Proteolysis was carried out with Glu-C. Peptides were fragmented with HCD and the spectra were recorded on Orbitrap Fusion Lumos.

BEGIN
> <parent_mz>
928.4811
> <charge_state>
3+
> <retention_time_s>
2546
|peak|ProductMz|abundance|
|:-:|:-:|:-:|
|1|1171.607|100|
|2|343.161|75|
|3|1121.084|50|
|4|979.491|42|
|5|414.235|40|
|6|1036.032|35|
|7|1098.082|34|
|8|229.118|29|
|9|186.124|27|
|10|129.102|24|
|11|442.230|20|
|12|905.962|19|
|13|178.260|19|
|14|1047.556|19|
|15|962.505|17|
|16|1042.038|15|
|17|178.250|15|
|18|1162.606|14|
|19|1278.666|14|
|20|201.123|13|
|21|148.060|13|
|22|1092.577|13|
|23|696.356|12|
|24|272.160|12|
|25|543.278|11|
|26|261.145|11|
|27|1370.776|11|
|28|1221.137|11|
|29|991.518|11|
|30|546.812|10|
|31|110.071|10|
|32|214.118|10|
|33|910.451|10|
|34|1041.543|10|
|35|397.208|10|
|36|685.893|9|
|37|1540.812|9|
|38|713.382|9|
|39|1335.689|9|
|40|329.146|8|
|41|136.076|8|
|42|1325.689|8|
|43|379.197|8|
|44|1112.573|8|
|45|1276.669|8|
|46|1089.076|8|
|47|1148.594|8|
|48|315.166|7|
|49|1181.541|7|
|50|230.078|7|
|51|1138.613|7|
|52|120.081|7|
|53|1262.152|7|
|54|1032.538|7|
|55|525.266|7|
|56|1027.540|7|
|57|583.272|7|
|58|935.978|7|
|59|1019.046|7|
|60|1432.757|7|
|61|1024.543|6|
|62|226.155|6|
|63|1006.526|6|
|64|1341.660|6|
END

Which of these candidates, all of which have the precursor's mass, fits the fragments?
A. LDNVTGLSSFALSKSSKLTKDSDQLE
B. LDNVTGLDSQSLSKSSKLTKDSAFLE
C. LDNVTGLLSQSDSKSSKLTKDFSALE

The answer is C. Matched fragment ions of the b and y series: 14 for A, 17 for B and 19 for C.

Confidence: firm
Ions assigned:
120.08 → immonium F
148.06 → y(1)
186.12 → internal NV-CO
201.12 → a(2)
214.12 → internal NV
229.12 → b(2)
230.08 → internal DN
261.15 → y(2)
272.16 → internal TGL
315.17 → a(3)
329.15 → internal DNV
343.16 → b(3)
414.24 → a(4)
442.23 → b(4)
525.27 → b(5)-H2O
543.28 → b(5)
583.27 → b(6)-NH3
696.36 → b(7)-NH3
713.38 → b(7)
910.45 → y(8)
935.98 → y(17)(2+)
979.49 → y(18)(2+)
1036.03 → y(19)(2+)
1092.58 → y(20)(2+)
1112.57 → y(21)-NH3(2+)
1121.08 → y(21)(2+)
1162.61 → y(22)-H2O(2+)
1171.61 → y(22)(2+)
1221.14 → y(23)(2+)
1262.15 → b(24)(2+)
1325.69 → y(12)
1335.69 → y(25)(2+)
1540.81 → y(14)